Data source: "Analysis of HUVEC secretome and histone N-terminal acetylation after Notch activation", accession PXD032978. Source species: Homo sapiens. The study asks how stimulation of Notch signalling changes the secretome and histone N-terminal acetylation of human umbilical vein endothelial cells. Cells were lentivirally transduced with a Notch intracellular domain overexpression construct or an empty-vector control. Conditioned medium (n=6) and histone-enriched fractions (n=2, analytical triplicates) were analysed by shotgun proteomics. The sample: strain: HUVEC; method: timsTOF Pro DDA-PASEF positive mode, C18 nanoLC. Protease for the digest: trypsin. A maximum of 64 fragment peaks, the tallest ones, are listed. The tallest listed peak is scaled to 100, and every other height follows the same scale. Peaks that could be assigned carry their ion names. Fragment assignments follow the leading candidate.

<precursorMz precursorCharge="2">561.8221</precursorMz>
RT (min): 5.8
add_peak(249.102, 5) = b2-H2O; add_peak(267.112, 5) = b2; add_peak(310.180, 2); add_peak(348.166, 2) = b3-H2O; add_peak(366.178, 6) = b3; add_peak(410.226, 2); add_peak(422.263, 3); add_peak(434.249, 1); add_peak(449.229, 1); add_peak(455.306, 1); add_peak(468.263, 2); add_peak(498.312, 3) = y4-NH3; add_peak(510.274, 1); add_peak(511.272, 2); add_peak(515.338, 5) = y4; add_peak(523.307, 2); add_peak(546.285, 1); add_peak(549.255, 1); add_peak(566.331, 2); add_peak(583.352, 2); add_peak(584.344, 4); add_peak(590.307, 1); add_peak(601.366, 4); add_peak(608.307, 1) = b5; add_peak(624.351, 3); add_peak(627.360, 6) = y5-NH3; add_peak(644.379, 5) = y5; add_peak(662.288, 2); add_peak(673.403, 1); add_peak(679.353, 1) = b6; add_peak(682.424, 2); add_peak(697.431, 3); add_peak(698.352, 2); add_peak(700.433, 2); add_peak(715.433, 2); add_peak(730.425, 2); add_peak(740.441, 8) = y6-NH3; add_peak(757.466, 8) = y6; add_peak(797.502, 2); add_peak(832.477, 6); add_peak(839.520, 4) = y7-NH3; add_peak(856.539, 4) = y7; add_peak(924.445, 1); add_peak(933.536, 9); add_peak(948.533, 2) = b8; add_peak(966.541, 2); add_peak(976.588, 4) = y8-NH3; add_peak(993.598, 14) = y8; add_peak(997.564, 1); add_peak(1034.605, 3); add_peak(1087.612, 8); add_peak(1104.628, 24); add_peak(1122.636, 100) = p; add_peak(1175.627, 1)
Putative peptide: EHVIEALRR
Confidence: very high
Could also be: nothing close
Theoretical neutral mass: 1121.6305 Da | Explained intensity: 62% | Cleavages seen: 7 of 8